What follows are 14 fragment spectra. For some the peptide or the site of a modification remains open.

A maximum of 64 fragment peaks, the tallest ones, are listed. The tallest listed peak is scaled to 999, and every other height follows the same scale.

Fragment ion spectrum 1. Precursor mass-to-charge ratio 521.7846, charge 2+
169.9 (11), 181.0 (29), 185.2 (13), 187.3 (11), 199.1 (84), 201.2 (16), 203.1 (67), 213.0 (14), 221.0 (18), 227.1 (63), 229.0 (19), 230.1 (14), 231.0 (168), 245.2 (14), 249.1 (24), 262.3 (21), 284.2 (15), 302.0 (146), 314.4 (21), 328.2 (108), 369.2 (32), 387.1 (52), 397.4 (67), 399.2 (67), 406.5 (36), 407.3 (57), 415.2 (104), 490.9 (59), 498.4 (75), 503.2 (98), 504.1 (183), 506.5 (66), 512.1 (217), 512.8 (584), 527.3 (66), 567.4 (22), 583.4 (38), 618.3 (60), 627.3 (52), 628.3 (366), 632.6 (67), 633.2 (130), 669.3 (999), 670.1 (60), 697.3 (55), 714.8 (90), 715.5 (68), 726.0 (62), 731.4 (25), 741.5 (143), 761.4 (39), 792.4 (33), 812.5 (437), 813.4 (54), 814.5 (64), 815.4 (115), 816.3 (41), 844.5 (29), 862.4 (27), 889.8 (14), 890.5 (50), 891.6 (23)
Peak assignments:
  181.0 y1
  203.1 a2
  231.0 b2
  302.0 b3
  328.2 y2
  399.2 y3
  415.2 b4
  512.8 p-H2O²⁺
  527.3 y4
  627.3 b6-NH3
  628.3 y5
  697.3 b7-H2O
  715.5 b7
  741.5 y6
  812.5 y7
  813.4 y7+i
  844.5 b8-H2O
  862.4 b8
First choice: TEALTQAFR(+6)
Match probability: 99%
Measured neutral mass: 1041.555 Da

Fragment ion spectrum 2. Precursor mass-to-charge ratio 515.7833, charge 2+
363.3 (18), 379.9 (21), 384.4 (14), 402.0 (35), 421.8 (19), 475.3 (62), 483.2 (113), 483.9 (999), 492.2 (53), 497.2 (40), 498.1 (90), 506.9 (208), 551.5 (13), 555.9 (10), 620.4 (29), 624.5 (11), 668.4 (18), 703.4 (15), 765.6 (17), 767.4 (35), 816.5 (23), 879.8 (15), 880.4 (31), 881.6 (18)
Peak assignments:
  475.3 b4-NH3
  492.2 b4
  506.9 p-H2O²⁺
  620.4 b5
  767.4 b6
  880.4 b7
  881.6 b7+i
First choice: R(+6)AEEQM(ox)LK(+4)
Match probability: 99%
Measured neutral mass: 1029.552 Da

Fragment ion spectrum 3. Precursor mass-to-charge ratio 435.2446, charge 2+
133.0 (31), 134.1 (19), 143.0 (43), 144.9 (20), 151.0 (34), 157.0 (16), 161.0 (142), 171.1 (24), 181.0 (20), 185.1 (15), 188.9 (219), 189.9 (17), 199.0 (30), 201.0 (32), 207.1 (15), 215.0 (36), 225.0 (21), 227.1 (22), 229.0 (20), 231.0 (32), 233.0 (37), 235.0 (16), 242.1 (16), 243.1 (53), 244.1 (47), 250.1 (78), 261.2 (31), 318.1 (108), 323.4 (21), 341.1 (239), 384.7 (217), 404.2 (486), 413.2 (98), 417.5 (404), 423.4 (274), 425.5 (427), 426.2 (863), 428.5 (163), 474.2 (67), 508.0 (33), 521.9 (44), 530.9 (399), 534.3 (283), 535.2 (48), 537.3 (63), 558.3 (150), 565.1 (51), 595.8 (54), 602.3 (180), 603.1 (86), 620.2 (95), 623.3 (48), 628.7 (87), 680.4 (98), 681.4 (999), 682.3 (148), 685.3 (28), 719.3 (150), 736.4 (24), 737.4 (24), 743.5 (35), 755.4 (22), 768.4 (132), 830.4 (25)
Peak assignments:
  151.0 y1
  161.0 a2
  171.1 b2-H2O
  188.9 b2
  250.1 y2
  318.1 b3-H2O
  341.1 y5²⁺
  384.7 y6²⁺
  426.2 p-H2O²⁺
  534.3 y4
  535.2 y4+i
  602.3 b5-H2O
  620.2 b5
  681.4 y5
  682.3 y5+i
  719.3 b6
  768.4 y6
First choice: TSFFHVK(+4)
Match probability: 99%
Measured neutral mass: 868.475 Da

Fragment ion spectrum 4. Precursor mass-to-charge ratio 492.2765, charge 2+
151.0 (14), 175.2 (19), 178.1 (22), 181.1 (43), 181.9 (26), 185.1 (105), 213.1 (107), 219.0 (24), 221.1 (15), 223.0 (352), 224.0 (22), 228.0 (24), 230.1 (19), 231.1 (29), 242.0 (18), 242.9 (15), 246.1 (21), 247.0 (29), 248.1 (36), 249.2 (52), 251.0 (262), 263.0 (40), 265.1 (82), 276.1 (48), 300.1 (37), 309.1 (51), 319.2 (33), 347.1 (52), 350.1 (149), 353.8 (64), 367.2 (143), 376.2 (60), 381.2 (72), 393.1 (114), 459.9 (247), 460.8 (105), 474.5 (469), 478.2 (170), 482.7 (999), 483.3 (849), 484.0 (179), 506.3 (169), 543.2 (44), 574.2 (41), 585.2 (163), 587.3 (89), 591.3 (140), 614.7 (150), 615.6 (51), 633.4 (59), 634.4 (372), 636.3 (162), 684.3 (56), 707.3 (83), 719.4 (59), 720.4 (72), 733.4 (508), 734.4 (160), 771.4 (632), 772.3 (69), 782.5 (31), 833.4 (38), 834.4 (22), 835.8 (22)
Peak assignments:
  151.0 y1
  223.0 a2
  248.1 y2-NH3
  251.0 b2
  265.1 y2
  350.1 b3
  367.2 y6²⁺
  376.2 y3-NH3
  393.1 y3
  478.2 b4
  483.3 p-H2O²⁺
  506.3 y4
  574.2 b5-NH3
  591.3 b5
  634.4 y5
  719.4 b6
  733.4 y6
  734.4 y6+i
  833.4 b7
  834.4 b7+i
First choice: SYVQIQNK(+4)
Match probability: 99%
Measured neutral mass: 982.538 Da

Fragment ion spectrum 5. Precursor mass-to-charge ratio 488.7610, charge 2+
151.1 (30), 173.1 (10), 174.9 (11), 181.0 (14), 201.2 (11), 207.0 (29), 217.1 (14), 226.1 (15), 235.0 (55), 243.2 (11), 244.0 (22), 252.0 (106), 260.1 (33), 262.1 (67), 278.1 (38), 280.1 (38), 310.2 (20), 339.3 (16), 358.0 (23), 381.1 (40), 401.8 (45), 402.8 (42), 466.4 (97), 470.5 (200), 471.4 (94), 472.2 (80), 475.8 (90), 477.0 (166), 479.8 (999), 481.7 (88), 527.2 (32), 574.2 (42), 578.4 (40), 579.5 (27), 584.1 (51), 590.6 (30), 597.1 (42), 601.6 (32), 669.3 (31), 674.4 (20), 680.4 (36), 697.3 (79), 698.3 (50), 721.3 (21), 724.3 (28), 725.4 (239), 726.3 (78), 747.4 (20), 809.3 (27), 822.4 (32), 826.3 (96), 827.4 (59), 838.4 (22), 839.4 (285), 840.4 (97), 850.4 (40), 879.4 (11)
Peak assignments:
  151.1 y1
  235.0 b2-NH3
  252.0 b2
  262.1 y2-H2O
  280.1 y2
  381.1 b3-H2O
  479.8 p-H2O²⁺
  527.2 b4
  578.4 y5
  584.1 b5
  669.3 a6
  680.4 b6-NH3
  697.3 b6
  725.4 y6
  726.3 y6+i
  809.3 b7-NH3
  822.4 y7-NH3
  826.3 b7
  827.4 b7+i
  839.4 y7
  840.4 y7+i
First choice: HNFQGIEK(+4)
Match probability: 99%
Measured neutral mass: 975.507 Da

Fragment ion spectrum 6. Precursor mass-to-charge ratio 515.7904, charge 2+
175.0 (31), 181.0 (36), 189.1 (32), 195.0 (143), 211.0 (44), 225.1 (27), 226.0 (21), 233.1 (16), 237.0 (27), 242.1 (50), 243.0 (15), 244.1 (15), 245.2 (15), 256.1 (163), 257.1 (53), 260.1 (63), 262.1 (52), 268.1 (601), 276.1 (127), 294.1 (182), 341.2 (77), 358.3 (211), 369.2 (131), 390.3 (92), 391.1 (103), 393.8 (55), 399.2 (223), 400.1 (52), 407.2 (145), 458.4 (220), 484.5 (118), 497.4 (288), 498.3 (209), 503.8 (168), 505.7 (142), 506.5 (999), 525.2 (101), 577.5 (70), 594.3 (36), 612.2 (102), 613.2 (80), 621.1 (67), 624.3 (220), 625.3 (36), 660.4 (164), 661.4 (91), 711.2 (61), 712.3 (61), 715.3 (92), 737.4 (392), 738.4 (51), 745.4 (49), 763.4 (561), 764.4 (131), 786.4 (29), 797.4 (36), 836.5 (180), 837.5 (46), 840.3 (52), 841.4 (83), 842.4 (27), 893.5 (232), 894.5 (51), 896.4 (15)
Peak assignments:
  181.0 y1
  195.0 b2
  268.1 y2
  276.1 b3-H2O
  294.1 b3
  369.2 y7²⁺
  407.2 b4
  506.5 p-H2O²⁺
  525.2 y5
  624.3 y6
  625.3 y6+i
  737.4 y7
  738.4 y7+i
  745.4 b8-H2O
  763.4 b8
  764.4 b8+i
  836.5 y8
  837.5 y8+i
  893.5 y9
  894.5 y9+i
First choice: HGVIVAADSR(+6)
Match probability: 99%
Measured neutral mass: 1029.566 Da

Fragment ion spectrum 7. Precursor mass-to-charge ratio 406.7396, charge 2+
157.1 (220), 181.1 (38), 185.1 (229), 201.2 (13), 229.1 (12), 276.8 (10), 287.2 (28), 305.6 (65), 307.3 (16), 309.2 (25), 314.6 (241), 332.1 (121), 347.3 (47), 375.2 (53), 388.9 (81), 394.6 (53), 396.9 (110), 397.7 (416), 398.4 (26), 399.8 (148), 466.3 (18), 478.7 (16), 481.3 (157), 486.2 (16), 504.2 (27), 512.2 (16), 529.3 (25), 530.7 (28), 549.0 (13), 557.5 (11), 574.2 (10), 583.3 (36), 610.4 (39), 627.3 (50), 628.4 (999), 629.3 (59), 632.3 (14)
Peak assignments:
  157.1 a2
  181.1 y1
  185.1 b2
  309.2 y2
  314.6 y5²⁺
  332.1 b3
  375.2 a4
  397.7 p-H2O²⁺
  481.3 y4
  504.2 b5
  610.4 y5-H2O
  628.4 y5
  629.3 y5+i
  632.3 b6
First choice: AIFATQR(+6)
Match probability: 95%
Measured neutral mass: 811.465 Da

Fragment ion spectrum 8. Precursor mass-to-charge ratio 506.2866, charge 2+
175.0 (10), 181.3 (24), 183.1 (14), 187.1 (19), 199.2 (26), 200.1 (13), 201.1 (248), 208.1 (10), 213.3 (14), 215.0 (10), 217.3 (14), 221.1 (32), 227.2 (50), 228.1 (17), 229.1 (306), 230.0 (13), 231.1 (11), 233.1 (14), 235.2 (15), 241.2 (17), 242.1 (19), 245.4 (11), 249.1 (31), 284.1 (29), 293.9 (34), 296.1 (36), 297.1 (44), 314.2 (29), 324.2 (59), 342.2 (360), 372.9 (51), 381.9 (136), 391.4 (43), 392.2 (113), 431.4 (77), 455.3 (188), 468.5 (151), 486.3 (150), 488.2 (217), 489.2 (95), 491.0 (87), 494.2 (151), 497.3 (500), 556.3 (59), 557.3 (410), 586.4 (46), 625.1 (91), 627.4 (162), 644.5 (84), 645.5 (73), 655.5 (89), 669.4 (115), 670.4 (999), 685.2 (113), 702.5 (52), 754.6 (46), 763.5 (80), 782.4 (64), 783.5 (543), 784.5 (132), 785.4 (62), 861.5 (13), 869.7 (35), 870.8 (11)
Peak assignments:
  201.1 a2
  229.1 b2
  314.2 a3
  324.2 b3-H2O
  342.2 b3
  392.2 y7²⁺
  455.3 b4
  486.3 y4
  497.3 p-H2O²⁺
  557.3 y5
  670.4 y6
  783.5 y7
  784.5 y7+i
  861.5 b8
First choice: DLILADYGK(+4)
Match probability: 99%
Measured neutral mass: 1010.559 Da

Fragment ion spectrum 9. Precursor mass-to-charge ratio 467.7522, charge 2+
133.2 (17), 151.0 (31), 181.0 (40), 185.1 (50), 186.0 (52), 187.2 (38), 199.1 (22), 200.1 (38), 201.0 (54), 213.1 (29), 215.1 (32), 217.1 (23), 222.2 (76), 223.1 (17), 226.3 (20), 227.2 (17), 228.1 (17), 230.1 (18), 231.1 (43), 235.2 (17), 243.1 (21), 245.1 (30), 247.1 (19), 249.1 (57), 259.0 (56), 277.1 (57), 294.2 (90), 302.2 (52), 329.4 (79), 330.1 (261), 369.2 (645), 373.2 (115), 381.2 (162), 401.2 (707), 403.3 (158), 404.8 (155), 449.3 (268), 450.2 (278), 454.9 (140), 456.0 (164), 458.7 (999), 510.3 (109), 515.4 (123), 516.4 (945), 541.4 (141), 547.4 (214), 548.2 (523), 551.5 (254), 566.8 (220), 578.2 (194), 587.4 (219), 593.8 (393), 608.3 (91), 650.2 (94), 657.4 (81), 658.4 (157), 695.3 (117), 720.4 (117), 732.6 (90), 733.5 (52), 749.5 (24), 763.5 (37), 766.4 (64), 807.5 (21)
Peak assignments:
  133.2 y1-H2O
  222.2 y2
  249.1 a2
  277.1 b2
  294.2 y5²⁺
  330.1 b3-H2O
  369.2 y3
  401.2 b4-H2O
  403.3 y7²⁺
  458.7 p-H2O²⁺
  516.4 y4
  548.2 b5-H2O
  587.4 y5
  658.4 y6
  695.3 b6-H2O
  766.4 b7-H2O
First choice: EFAAFFAK(+4)
Match probability: 99%
Measured neutral mass: 933.490 Da

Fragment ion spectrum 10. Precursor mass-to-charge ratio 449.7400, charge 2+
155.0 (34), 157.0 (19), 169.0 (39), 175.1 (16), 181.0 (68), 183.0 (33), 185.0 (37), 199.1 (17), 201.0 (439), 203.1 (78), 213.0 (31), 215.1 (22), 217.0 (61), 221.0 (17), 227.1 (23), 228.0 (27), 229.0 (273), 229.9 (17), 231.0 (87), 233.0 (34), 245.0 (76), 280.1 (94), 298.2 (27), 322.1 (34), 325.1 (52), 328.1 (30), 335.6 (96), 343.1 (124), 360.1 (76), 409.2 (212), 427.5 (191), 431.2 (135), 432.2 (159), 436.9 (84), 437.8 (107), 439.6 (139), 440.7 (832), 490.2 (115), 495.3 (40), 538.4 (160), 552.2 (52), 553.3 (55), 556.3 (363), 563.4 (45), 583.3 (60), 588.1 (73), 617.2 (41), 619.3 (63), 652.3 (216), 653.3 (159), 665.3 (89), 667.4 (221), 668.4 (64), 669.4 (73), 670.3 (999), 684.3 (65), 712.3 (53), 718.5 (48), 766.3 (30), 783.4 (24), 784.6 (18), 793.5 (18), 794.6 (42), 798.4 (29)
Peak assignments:
  181.0 y1
  201.0 a2
  229.0 b2
  280.1 y2
  325.1 b3-H2O
  335.6 y5²⁺
  343.1 b3
  409.2 y3
  440.7 p-H2O²⁺
  490.2 b4
  556.3 y4
  619.3 b5
  652.3 y5-H2O
  670.3 y5
  766.3 y6-NH3
  783.4 y6
First choice: DLNFEVR(+6)
Match probability: 99%
Measured neutral mass: 897.465 Da

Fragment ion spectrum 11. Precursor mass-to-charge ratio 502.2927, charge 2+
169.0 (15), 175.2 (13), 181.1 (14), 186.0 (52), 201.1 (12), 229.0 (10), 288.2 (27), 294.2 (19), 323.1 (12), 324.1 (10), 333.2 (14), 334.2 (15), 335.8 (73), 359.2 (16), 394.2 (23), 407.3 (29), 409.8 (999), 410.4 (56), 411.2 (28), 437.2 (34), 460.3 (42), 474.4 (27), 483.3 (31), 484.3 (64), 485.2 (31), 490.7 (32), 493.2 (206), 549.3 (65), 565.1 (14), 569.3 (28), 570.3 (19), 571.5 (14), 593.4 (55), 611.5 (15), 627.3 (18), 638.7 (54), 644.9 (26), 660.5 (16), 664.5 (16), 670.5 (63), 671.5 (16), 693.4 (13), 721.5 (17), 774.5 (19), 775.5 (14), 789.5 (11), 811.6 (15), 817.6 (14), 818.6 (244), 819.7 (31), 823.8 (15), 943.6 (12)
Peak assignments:
  186.0 b2
  394.2 b5-NH3
  407.3 y3
  409.8 y7²⁺
  411.2 b5
  493.2 p-H2O²⁺
  569.3 a6
  593.4 y4
  818.6 y7
  819.7 y7+i
First choice: ANPGAWILR(+6)
Match probability: 99%
Measured neutral mass: 1002.571 Da

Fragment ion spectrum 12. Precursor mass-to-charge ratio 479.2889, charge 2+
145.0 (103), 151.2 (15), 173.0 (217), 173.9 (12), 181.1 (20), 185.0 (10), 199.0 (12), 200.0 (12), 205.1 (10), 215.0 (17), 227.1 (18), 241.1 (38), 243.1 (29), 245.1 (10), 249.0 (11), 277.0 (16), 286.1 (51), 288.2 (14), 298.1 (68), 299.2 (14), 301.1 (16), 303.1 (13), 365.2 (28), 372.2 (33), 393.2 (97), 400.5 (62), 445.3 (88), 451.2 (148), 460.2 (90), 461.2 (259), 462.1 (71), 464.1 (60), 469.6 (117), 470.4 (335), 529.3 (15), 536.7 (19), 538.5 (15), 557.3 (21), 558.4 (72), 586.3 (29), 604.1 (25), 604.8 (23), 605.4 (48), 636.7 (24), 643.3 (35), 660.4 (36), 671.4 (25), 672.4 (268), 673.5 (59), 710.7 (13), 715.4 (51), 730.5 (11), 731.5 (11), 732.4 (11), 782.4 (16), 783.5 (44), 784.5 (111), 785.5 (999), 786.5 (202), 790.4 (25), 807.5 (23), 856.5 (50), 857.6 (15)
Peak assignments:
  145.0 a2
  173.0 b2
  286.1 b3
  298.1 y2
  372.2 a4
  393.2 y6²⁺
  445.3 y3
  470.4 p-H2O²⁺
  558.4 y4
  643.3 b6-NH3
  660.4 b6
  672.4 y5
  673.5 y5+i
  785.5 y6
  786.5 y6+i
  790.4 b7-NH3
  807.5 b7
  856.5 y7
  857.6 y7+i
First choice: TALNLFFK(+4)
Match probability: 99%
Measured neutral mass: 956.563 Da

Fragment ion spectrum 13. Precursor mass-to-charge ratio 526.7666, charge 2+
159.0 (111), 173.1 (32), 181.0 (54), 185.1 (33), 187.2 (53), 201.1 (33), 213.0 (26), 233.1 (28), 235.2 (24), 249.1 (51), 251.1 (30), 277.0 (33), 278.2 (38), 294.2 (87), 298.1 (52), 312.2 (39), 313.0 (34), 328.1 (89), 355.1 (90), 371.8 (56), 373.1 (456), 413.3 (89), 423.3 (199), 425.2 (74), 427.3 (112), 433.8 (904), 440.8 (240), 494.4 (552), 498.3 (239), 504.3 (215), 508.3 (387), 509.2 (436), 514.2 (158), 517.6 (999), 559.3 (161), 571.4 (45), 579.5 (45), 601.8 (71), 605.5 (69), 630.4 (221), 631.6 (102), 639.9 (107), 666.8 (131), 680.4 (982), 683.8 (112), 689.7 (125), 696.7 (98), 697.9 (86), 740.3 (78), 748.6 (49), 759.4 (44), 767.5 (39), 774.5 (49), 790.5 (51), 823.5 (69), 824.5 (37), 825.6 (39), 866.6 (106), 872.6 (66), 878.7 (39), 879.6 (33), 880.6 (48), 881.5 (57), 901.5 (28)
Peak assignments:
  181.0 y1
  187.2 b2
  294.2 y2
  355.1 b3-H2O
  373.1 b3
  423.3 y3
  433.8 y6²⁺
  494.4 y4
  517.6 p-H2O²⁺
  559.3 b4
  630.4 b5
  680.4 y5
  759.4 b6
  866.6 y6
  872.6 b7
First choice: DAWWAEIR(+6)
Match probability: 99%
Measured neutral mass: 1051.519 Da

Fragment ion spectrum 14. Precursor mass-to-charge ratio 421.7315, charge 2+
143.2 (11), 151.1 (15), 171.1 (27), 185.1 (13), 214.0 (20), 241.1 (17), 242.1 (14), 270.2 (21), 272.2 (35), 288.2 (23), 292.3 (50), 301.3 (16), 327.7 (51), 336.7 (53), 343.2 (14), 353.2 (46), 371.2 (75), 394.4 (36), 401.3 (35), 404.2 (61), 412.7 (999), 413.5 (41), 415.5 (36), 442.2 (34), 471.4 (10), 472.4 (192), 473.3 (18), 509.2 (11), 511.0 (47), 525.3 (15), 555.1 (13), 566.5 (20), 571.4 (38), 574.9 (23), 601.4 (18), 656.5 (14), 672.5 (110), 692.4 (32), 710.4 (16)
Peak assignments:
  272.2 b3
  401.3 b4
  412.7 p-H2O²⁺
  442.2 y4
  571.4 y5
  692.4 b7
First choice: ALSEFGSK(+4)
Match probability: 25%
Other candidates: none of these (75%)
Measured neutral mass: 841.448 Da

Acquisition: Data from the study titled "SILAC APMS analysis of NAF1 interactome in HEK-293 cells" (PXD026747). Taxonomy: Homo sapiens. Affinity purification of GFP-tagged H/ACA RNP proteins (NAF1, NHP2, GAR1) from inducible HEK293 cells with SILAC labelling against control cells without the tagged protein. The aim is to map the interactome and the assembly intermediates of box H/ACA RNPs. Sample conditions: strain: Flp-In T-REx 293; material: cells; time: 3 h induction. Cleavage enzyme: trypsin. Instrument used: LTQ Orbitrap Elite. Fragment m/z values are accurate only to about 0.5.